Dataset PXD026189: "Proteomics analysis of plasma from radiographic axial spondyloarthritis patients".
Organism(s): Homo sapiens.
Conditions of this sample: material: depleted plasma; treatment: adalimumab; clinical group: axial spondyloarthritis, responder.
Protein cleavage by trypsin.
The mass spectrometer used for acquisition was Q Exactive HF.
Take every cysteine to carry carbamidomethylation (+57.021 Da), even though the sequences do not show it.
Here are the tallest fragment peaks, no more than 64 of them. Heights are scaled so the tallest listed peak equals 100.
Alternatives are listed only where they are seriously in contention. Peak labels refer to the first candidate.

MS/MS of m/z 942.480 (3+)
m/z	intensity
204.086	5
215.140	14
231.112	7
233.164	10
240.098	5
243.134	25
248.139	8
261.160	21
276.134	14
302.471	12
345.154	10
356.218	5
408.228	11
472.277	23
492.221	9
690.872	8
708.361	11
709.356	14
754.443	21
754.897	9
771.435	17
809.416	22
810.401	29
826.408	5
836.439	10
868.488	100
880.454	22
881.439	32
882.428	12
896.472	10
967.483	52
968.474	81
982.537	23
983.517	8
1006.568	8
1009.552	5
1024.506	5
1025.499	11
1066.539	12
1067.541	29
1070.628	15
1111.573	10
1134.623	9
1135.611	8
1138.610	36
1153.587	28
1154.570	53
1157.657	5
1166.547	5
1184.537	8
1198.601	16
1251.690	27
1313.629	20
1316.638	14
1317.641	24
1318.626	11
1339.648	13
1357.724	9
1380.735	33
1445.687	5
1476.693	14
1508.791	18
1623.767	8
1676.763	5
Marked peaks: y5 (709.356), y6 +T (810.401), y7 +A (881.439), y8 +S (968.474), y9 +V (1067.541), y10 +S (1154.570), y11 +Y (1317.641), y12 +Q (1445.687), b2 +LE (243.134), b3 +L (356.218), b6 +ELR (754.443), b9 +PTG (1009.552), b10 +E (1138.610), b11 +I (1251.690), b12 +E (1380.735), b12 2+ (690.872), b13 +Q (1508.791), b13 2+ (754.897), b14 2+ +Y (836.439), a2 (215.140)
Proposed sequence: LELELRPTGEIEQYSVSATYELQ(+0.98)R
P(correct): 85%
Explained intensity: 42%; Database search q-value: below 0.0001; From protein: Apolipoprotein B-100 (APOB, P04114); Residues whose order the peaks leave open: L1-E2, E4-R6, P7-G9, Y20-R24